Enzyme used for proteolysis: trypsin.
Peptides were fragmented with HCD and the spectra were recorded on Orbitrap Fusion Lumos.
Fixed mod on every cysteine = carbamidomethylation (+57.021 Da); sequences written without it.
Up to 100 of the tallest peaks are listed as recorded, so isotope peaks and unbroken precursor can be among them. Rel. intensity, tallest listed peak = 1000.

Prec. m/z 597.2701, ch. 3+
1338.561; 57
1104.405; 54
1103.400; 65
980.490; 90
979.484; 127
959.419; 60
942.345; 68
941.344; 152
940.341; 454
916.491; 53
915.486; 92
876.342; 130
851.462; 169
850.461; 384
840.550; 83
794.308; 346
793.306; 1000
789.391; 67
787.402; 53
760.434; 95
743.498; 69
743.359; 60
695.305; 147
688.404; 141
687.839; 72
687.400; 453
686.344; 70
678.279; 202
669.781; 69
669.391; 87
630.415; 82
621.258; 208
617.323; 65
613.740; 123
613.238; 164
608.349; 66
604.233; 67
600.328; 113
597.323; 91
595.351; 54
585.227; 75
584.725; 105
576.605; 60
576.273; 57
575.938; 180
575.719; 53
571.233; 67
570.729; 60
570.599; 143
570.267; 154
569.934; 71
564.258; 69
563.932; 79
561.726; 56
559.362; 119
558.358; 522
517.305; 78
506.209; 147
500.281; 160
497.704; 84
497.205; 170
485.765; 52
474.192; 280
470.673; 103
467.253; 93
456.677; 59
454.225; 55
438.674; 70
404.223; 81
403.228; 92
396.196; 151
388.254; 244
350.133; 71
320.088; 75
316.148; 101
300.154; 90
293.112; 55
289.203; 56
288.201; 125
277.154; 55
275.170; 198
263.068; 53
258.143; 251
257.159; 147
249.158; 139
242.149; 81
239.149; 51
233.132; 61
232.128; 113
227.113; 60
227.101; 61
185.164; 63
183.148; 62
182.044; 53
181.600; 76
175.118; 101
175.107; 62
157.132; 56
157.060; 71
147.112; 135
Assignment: SRDDFGDM[Oxidation]YEGLLQK, probability 99%
Formula: C76H116N20O28S | Matched intensity: 57% | Bond coverage: 10 of 14 | Precursor neutral mass: 1788.788 Da | Stretches of unproven order: S1-D4, G11-L12
Explained peaks: 147.112 [y1]; 275.170 [y2]; 388.254 [y3]; 558.358 [y5]; 687.400 [y6]; 850.461 [y7]; 474.192 [b4]; 621.258 [b5]; 678.279 [b6]; 793.306 [b7]; 940.341 [b8]; 470.673 [b8^2]; 1103.400 [b9]; 257.159 [y2-H2O]; 258.143 [y2-NH3]; 669.391 [y6-H2O]; 979.484 [y8-H2O]; 227.113 [b2-NH3]; 604.233 [b5-NH3]; 876.342 [b8-CH4SO]; 575.938 [prec-CH4SO^3]; 242.149 [int(LQ)]; 263.068 [int(DM[Oxidation])]; 293.112 [int(YE)]; 300.154 [int(EGL)]; 320.088 [int(GDM[Oxidation])]; 350.133 [int(YEG)]; 559.362 [y5 M+1]; 576.273 [prec-CH4SO^3 M+1]; 576.605 [prec-CH4SO^3 M+2]; 688.404 [y6 M+1]; 794.308 [b7 M+1]; 851.462 [y7 M+1]; 941.344 [b8 M+1]; 942.345 [b8 M+2]; 980.490 [y8-H2O M+1]; 1104.405 [b9 M+1]